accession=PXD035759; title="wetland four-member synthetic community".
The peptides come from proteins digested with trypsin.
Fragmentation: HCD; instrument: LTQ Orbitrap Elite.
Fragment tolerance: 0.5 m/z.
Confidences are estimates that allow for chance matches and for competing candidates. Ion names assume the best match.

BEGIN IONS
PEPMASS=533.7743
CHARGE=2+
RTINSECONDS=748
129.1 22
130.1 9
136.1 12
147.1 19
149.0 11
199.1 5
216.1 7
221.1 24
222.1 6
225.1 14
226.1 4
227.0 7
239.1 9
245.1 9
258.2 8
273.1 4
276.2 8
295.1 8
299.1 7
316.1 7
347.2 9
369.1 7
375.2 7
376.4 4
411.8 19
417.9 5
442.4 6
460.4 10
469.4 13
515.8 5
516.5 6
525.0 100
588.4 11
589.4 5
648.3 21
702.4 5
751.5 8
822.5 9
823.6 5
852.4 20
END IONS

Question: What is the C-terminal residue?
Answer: Lysine (K).

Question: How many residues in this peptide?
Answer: It contains 9 residues.

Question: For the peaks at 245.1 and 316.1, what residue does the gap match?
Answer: The interval measures 71.0 and matches alanine (A), residue mass 71.0.

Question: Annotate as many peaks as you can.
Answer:
- p-H2O 2+, 525.0
- y1-H2O, 129.1
- y7 2+, 411.8
- y1, 147.1
- y8 2+, 469.4
- imm Y, 136.1
- y5, 588.4
- y4, 460.4
- y7, 822.5
- y3, 347.2
- b2, 245.1
- y6, 751.5
- y2, 276.2
- y2-H2O, 258.2
- b2-H2O, 227.0
- b3, 316.1
- y4-H2O, 442.4
- b6-H2O, 702.4
- y7 iso1, 823.6

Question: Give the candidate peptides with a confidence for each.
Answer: EDAYKIAEK
Probability correct: 99%
Other candidates: -